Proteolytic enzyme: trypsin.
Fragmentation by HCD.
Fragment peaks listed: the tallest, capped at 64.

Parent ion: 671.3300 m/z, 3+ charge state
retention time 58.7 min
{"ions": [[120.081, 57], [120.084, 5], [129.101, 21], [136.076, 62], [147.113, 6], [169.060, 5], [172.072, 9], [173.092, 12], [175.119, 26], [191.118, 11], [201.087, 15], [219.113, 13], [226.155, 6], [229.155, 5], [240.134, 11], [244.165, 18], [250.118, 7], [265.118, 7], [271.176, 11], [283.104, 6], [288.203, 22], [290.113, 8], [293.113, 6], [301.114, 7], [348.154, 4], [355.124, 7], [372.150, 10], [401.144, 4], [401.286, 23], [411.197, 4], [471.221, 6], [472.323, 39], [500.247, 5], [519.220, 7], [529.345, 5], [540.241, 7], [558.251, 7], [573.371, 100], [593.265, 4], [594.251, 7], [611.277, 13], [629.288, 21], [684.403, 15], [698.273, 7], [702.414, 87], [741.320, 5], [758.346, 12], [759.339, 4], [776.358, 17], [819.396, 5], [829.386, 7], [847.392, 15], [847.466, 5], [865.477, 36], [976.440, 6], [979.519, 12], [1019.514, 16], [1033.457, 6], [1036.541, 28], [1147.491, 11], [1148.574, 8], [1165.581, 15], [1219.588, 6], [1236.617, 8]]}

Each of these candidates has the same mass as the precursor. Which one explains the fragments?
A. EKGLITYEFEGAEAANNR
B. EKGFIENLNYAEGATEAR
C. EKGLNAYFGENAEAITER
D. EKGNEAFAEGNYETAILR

D, which is EKGNEAFAEGNYETAILR. Number of matched b and y ions: 2 for A, 2 for B, 1 for C and 18 for D.

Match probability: 99%
Identified fragments:
| m/z | ion |
|---|---|
| 175.119 | y1+ |
| 288.203 | y2+ |
| 401.286 | y3+ |
| 472.323 | y4+ |
| 573.371 | y5+ |
| 702.414 | y6+ |
| 865.477 | y7+ |
| 979.519 | y8+ |
| 1036.541 | y9+ |
| 1165.581 | y10+ |
| 1236.617 | y11+ |
| 558.251 | b5+ |
| 629.288 | b6+ |
| 776.358 | b7+ |
| 847.392 | b8+ |
| 976.440 | b9+ |
| 1033.457 | b10+ |
| 1147.491 | b11+ |
| 271.176 | y2-NH3+ |
| 684.403 | y6-H2O+ |
| 847.466 | y7-H2O+ |
| 1019.514 | y9-NH3+ |
| 1219.588 | y11-NH3+ |
| 240.134 | b2-H2O+ |
| 411.197 | b4-H2O+ |
| 540.241 | b5-H2O+ |
| 611.277 | b6-H2O+ |
| 758.346 | b7-H2O+ |
| 829.386 | b8-H2O+ |
| 819.396 | a8+ |
| 172.072 | int(GN) |
| 173.092 | int(TA) |
| 191.118 | int(AF-CO) |
| 201.087 | int(EA) |
| 219.113 | int(AF) |
| 265.118 | int(YE-CO) |
| 283.104 | int(GNE-H2O) |
| 293.113 | int(YE) |
| 301.114 | int(GNE) |
| 348.154 | int(EAF) |
| 372.150 | int(GNEA) |
| 120.081 | F immonium |
| 136.076 | Y immonium |